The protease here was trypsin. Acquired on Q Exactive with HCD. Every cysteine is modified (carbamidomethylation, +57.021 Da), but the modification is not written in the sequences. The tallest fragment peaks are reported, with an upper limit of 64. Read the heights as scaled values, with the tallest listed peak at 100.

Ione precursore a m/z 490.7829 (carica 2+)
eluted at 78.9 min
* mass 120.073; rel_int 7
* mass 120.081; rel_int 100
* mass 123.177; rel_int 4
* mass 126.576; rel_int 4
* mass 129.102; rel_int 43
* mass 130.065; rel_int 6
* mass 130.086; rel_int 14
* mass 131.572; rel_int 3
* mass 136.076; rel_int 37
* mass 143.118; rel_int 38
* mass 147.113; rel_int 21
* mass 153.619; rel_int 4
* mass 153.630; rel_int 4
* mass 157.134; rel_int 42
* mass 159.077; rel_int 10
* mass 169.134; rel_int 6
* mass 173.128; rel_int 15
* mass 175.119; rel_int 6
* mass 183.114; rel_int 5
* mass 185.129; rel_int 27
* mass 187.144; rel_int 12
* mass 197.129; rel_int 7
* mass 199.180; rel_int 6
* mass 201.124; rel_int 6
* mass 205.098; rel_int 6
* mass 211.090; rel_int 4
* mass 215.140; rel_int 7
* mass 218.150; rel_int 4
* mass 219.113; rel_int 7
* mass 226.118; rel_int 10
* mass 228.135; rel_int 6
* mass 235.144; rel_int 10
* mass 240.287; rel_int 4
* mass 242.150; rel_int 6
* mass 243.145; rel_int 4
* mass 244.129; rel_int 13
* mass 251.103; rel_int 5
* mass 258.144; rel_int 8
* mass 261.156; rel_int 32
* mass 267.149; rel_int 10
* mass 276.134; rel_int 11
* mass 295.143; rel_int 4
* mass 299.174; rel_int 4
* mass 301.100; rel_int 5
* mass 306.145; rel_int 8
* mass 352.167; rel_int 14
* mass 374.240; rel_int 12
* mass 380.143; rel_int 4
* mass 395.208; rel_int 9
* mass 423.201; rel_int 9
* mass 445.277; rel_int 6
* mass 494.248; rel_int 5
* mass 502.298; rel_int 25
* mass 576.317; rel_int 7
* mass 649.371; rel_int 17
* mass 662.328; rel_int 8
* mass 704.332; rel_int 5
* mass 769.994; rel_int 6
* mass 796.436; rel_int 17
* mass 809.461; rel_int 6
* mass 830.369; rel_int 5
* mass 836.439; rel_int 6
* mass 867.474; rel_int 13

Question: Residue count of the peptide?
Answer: Residue count: 9.

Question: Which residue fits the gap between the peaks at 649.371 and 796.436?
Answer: The two peaks differ by 147.065; this matches phenylalanine (F), residue mass 147.068.

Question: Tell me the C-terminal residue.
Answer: K = lysine.

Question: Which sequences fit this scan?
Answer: IAFFGAINK [high]

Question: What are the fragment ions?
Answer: Imm-F at 120.081; y(1)-H2O at 129.102; y(1)-NH3 at 130.086; y(1) at 147.113; a(2) at 157.134; b(2) at 185.129; int(FG) at 205.098; int(AF) at 219.113; int(IN) at 228.135; int(GAI) at 242.150; y(2)-H2O at 243.145; y(2)-NH3 at 244.129; y(2) at 261.156; int(FF-CO) at 267.149; int(FGA) at 276.134; int(FF) at 295.143; int(AIN) at 299.174; int(FFG) at 352.167; y(3) at 374.240; int(AFFG) at 423.201; y(4) at 445.277; y(5) at 502.298; y(6) at 649.371; y(7) at 796.436; y(8) at 867.474

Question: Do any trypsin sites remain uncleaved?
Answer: Zero.

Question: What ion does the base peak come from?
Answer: m/z 120.081 represents Imm-F, namely the immonium ion of phenylalanine.